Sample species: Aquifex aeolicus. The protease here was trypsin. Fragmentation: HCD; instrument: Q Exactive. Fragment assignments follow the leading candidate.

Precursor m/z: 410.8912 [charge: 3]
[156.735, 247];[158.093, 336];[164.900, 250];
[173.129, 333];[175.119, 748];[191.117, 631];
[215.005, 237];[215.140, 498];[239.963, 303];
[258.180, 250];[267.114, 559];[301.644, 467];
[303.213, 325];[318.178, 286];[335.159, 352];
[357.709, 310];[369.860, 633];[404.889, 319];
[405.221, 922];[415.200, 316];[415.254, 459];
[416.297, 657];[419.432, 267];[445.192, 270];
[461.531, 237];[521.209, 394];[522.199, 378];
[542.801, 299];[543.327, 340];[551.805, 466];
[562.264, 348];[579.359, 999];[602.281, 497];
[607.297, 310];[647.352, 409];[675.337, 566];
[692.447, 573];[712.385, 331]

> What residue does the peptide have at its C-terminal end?
Arginine (R)

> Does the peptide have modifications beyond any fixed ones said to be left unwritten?
The answer is no.

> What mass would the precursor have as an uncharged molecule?
The value is 1229.652 Da, the product of (m/z − 1.00728) and 3.

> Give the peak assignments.
175.119: y1; 303.213: y2; 416.297: y3; 579.359: y4; 692.447: y5; 415.254: y6++; 551.805: y9++; 542.801: y9-H2O++; 521.209: b5-H2O; 522.199: b5-NH3; 158.093: a2; 404.889: prec-H2O+++; 405.221: prec-NH3+++

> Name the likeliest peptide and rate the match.
  QGSEHLYLKR, 99%

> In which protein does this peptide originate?
Sulfide dehydrogenase, flavoprotein subunit (fccB', O66600), residues 162 to 171.

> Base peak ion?
m/z 579.359 corresponds to y4, i.e. the last 4 residues (YLKR), charge 1+.

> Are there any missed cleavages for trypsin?
The number of missed sites is 1: after K9.

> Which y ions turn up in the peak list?
y1, y2, y3, y4, y5, y6 and y9.